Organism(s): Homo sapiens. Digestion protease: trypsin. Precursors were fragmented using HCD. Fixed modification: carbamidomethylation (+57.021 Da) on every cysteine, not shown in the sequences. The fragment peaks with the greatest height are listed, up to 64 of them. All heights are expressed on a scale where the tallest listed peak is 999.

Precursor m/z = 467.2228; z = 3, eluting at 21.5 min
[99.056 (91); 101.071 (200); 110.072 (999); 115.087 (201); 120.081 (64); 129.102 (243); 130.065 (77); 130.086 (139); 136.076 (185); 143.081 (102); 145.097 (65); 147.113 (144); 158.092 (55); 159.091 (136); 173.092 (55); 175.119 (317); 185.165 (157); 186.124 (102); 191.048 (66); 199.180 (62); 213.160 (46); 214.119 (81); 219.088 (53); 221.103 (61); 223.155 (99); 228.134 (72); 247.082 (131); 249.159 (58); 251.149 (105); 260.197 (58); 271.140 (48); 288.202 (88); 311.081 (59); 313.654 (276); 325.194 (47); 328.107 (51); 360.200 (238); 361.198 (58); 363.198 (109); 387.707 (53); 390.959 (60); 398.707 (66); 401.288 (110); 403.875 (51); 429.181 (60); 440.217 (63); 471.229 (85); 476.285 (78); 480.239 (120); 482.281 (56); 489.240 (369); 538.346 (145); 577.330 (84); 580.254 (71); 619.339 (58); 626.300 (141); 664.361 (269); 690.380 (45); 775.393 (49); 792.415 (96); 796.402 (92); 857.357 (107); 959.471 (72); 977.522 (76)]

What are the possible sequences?
(carb)-M(ox)HLYGLHEGQR
P(correct): 0.99

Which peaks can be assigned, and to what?
y1+ at 175.119, y3+ at 360.200, y4+ at 489.240, y5+ at 626.300, y5++ at 313.654, y7+ at 796.402, y7++ at 398.707, y8+ at 959.471, y8++ at 480.239, y10+++ at 403.875, b1+ at 191.048, b2+ at 328.107, b3++ at 221.103, y1-NH3+ at 158.092, y4-H2O+ at 471.229, int HL-CO at 223.155, int HL at 251.149, Imm-Q at 101.071, Imm-H at 110.072, Imm-Y at 136.076